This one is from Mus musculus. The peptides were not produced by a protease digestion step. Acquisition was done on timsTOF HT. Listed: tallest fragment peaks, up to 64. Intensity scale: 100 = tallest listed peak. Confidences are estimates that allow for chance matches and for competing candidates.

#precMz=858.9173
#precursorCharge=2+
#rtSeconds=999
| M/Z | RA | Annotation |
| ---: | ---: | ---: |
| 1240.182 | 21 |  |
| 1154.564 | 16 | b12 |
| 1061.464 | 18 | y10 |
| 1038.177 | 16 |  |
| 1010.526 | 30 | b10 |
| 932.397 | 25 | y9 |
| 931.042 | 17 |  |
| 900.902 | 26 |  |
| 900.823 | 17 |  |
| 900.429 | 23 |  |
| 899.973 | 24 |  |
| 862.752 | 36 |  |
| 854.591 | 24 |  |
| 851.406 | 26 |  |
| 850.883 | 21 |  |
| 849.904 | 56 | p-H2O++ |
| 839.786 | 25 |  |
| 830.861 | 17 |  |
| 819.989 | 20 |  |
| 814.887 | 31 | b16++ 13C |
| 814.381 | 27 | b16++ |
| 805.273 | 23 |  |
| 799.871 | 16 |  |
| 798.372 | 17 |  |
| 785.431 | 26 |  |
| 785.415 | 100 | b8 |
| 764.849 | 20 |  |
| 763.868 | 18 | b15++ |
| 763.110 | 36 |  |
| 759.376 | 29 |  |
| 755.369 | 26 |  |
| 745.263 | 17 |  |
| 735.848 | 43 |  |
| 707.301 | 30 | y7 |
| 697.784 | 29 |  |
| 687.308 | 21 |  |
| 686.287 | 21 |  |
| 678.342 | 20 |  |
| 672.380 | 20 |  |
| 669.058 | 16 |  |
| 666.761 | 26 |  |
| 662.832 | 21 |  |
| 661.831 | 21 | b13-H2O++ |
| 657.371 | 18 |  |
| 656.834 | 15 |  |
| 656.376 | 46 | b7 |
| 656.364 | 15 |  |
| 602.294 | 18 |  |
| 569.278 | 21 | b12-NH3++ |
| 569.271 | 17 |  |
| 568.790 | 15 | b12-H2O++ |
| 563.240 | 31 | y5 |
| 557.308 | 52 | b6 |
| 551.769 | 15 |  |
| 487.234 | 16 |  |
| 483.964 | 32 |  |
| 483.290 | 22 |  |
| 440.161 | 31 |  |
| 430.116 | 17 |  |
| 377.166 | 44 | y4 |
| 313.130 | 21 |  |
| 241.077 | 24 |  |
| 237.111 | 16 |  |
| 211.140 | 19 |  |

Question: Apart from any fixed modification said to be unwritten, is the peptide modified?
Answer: No modifications to list.

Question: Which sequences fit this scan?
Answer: KVSNGAVEPQGSWEGTA, 0.99